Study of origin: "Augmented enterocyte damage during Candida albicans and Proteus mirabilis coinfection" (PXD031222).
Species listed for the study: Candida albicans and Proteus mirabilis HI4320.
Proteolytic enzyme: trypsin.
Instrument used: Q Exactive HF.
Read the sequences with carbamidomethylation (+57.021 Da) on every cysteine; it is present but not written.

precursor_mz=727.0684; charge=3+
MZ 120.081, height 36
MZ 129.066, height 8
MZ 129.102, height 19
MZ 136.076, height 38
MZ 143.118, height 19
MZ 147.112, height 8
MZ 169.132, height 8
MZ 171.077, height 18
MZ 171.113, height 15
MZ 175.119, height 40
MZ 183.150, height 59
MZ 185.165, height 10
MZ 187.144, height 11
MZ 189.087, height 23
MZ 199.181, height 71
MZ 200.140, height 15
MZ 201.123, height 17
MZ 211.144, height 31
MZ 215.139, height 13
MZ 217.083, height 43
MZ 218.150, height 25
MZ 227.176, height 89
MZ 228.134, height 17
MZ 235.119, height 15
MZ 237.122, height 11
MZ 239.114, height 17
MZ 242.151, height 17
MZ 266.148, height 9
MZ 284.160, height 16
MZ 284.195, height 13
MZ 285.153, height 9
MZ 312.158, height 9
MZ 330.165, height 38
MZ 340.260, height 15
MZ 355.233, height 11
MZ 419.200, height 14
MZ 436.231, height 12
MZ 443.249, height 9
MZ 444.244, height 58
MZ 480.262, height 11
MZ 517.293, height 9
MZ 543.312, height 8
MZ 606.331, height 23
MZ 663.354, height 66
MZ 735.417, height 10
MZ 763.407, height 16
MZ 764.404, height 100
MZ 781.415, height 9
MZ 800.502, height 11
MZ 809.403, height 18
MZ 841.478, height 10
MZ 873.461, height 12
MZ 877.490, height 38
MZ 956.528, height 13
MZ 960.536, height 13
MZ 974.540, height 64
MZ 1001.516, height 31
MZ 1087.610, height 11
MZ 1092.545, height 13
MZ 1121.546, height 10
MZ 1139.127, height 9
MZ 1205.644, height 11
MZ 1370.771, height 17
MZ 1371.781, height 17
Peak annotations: 120.081 -> F immonium; 175.119 -> y1; 183.150 -> LP-CO internal; 187.144 -> LT-CO internal; 189.087 -> a2; 199.181 -> IL-CO internal; 200.140 -> IN-CO internal; 211.144 -> LP internal; 215.139 -> LT internal; 217.083 -> b2; 227.176 -> IL internal; 228.134 -> IN internal; 235.119 -> HP internal; 239.114 -> TH internal; 242.151 -> LQ internal; 266.148 -> PSV-H2O internal; 284.160 -> PSV internal; 285.153 -> GIN internal; 312.158 -> b3-H2O; 330.165 -> b3; 355.233 -> ILQ internal; 419.200 -> y3-NH3; 436.231 -> y3; 443.249 -> b4; 606.331 -> y5; 663.354 -> y6; 764.404 -> y7; 781.415 -> a7; 809.403 -> b7; 877.490 -> y8; 956.528 -> y9-H2O; 974.540 -> y9; 1087.610 -> y10; 1205.644 -> b11; 1370.771 -> y13; 1371.781 -> y13+i
Ranking:
  TDILQTHPSVLPLTGGINFR (prob. 99%)
Calculated mass: 2178.1797 Da
Mass error: +1.7 ppm
Backbone bonds with an ion: 12 of 19
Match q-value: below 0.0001
Source protein: Protein-tyrosine-phosphatase (PMI3533, B4EWC6)
Species: Proteus mirabilis
Residues whose order the peaks leave open: T1-D2, Q5-H7, P8-V10, G16-I17, N18-F19
Probable second peptide in the scan: LGIDTLINAVPEAK (2+, m/z 727.42): 147.112 -> y1; 171.113 -> b2; 218.150 -> y2; 284.195 -> b3; 444.244 -> y4; 543.312 -> y5; 841.478 -> y8